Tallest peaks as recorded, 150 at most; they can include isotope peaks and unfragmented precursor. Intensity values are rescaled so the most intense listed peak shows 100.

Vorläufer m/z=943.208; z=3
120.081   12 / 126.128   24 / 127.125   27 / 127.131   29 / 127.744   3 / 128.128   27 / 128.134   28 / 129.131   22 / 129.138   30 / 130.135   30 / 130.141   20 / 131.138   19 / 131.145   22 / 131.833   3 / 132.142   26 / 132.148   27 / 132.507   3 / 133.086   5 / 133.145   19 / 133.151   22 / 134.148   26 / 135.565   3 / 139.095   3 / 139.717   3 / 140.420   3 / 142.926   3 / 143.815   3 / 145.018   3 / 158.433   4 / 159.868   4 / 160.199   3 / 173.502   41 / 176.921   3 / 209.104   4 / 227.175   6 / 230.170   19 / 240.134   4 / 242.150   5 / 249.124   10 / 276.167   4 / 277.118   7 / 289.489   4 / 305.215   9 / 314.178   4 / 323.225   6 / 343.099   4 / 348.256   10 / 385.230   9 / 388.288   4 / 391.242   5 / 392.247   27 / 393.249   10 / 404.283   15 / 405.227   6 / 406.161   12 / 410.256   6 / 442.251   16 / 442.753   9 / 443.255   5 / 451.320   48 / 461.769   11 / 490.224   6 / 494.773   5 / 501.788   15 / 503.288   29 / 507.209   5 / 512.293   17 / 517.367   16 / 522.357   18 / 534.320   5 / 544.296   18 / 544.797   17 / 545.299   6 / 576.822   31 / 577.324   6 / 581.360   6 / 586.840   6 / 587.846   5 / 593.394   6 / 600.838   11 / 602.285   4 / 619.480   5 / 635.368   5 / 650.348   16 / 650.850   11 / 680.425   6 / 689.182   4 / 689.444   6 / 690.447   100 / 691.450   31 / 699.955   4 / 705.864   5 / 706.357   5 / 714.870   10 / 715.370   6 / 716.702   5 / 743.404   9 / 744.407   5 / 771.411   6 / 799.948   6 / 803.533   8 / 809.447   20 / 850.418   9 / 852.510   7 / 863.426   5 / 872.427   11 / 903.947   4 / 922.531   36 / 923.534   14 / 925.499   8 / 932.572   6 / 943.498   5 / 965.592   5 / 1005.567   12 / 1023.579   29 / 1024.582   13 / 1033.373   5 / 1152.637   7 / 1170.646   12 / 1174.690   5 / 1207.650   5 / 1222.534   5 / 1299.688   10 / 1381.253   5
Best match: [TMTpro]-LYNNITFEELGALLEIPAAK[TMTpro]
Confidence: confident
PTMs: a TMTpro tag on the N-terminus and a TMTpro tag on K20
Formula: C119[13C]14H213N25[15N]4O37
Bonds covered: 12 of 19
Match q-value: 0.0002
Source protein: COP9 signalosome complex subunit 4 (Cops4, Q68FS2)
Residues: 315-334
Protein's organism: Rattus norvegicus
Residues the ladder does not order: L1-Y2, E9-L14
Assignments:
mz,ion
120.081,Imm-F
126.128,tag reporter
127.125,tag reporter
127.131,tag reporter
128.128,tag reporter
128.134,tag reporter
129.131,tag reporter
129.138,tag reporter
130.135,tag reporter
130.141,tag reporter
131.138,tag reporter
131.145,tag reporter
132.142,tag reporter
132.148,tag reporter
133.145,tag reporter
133.151,tag reporter
134.148,tag reporter
240.134,PAA internal
242.150,LGA internal
305.215,whole tag
406.161,FEE internal
451.320,y1
507.209,TFEE internal
522.357,y2
581.360,b2
593.394,y3
690.447,y4
691.450,y4 13C
803.533,y5
809.447,b4
922.531,b5
923.534,b5 13C
932.572,y6
1005.567,b6-H2O
1023.579,b6
1024.582,b6 13C
1152.637,b7-H2O
1170.646,b7
1299.688,b8

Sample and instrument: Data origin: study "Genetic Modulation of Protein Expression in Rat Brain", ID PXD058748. Derived from Rattus norvegicus. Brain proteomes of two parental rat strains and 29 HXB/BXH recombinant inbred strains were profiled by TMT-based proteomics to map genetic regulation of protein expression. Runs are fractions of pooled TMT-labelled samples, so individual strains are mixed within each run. Recorded for this sample: material: whole brain. Digestion protease: trypsin. The instrument was Orbitrap Fusion, and the fragmentation method was HCD.